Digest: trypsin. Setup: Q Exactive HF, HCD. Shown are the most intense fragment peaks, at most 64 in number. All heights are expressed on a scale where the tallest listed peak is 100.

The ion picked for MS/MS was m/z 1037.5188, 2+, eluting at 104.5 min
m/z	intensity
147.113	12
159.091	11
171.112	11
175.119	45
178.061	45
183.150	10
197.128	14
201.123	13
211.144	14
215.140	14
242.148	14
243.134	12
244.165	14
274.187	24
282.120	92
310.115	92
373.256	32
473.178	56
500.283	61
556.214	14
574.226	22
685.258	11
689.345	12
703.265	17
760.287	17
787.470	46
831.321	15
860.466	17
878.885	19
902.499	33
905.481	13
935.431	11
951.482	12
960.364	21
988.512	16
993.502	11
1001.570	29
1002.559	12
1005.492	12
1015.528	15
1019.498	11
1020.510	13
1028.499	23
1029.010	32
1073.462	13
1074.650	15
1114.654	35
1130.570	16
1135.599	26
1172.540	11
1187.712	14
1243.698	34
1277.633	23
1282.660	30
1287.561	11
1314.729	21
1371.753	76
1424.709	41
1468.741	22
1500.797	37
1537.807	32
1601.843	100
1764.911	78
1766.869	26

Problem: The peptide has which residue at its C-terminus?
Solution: Arginine, R.

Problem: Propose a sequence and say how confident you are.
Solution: ELFSEWFFQNFVPEVR
Certainty: 0.90
Could also be: none

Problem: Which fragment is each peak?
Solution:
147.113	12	?
159.091	11	immonium W
171.112	11	?
175.119	45	y1
178.061	45	?
183.150	10	?
197.128	14	?
201.123	13	?
211.144	14	?
215.140	14	a2
242.148	14	?
243.134	12	b2
244.165	14	?
274.187	24	y2
282.120	92	?
310.115	92	?
373.256	32	?
473.178	56	?
500.283	61	y4
556.214	14	?
574.226	22	?
685.258	11	?
689.345	12	?
703.265	17	?
760.287	17	?
787.470	46	?
831.321	15	?
860.466	17	y7
878.885	19	?
902.499	33	?
905.481	13	?
935.431	11	?
951.482	12	?
960.364	21	?
988.512	16	?
993.502	11	?
1001.570	29	?
1002.559	12	?
1005.492	12	?
1015.528	15	?
1019.498	11	?
1020.510	13	?
1028.499	23	precursor-H2O++
1029.010	32	?
1073.462	13	?
1074.650	15	?
1114.654	35	?
1130.570	16	?
1135.599	26	y9
1172.540	11	?
1187.712	14	?
1243.698	34	?
1277.633	23	?
1282.660	30	y10
1287.561	11	?
1314.729	21	?
1371.753	76	?
1424.709	41	?
1468.741	22	y11
1500.797	37	?
1537.807	32	?
1601.843	100	?
1764.911	78	?
1766.869	26	?